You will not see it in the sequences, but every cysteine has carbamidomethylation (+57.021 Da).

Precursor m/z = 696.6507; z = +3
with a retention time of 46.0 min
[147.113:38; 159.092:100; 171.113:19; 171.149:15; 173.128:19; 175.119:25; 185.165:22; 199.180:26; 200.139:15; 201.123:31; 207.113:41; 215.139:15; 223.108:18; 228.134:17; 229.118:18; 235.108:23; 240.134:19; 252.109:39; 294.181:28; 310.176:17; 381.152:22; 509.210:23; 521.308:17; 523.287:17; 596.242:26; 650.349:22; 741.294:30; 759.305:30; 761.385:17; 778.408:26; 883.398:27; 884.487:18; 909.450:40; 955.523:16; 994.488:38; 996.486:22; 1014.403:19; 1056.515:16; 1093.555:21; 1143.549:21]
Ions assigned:
m/z 147.113: y1 +K
m/z 294.181: y2 +F
m/z 521.308: y4 +NL
m/z 650.349: y5 +E
m/z 778.408: y6 +Q
m/z 909.450: y7 +M
m/z 1056.515: y8 +F
m/z 1143.549: y9 +S
m/z 252.109: b2 +NH
m/z 381.152: b3 +E
m/z 509.210: b4 +Q
m/z 596.242: b5 +S
m/z 759.305: b6 +Y
m/z 761.385: y6-NH3
m/z 741.294: b6-H2O
m/z 1014.403: b8-H2O
m/z 200.139: int(NL-CO)
m/z 207.113: int(SF-CO)
m/z 228.134: int(NL)
m/z 235.108: int(SF)
m/z 159.092: imm W
Best match: NHEQSYWSFMQENLFK (almost certain, 99%)
Modifications: none
Molecular formula: C95H130N24O28S
Calculated monoisotopic mass: 2086.9207 Da
Error: +4.6 ppm
Intensity explained: 60%
Backbone bonds with an ion: 13 of 15
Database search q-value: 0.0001
Protein match: Glucosamine-6-phosphate deaminase (nagB, C7GBK5)
Location: 87-102
Order not fixed by the main ion series: N1-H2, N13-L14
Probable second peptide in the scan: KPLEFSYEVLDNMAAAYK (3+), giving y2 310.176, y5 523.287, y8 883.398, b8 994.488, y9 996.486, b9 1093.555

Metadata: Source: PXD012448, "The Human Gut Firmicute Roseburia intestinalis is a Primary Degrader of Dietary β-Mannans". The sample was prepared from Roseburia intestinalis L1-82. Mid-exponential cultures; bead-beating lysis, TCA precipitation, SDS-PAGE cut into five slices, in-gel tryptic digestion, C18 ZipTip desalting; nanoLC-MS/MS on Q Exactive; MaxQuant label-free quantification. Experimental condition: strain: L1-82; genome: PRJNA30005; medium: YCFA with 0.5% glucose; time: mid-exponential phase. The enzyme used for digestion was trypsin. Instrument: Q Exactive (fragmentation by HCD).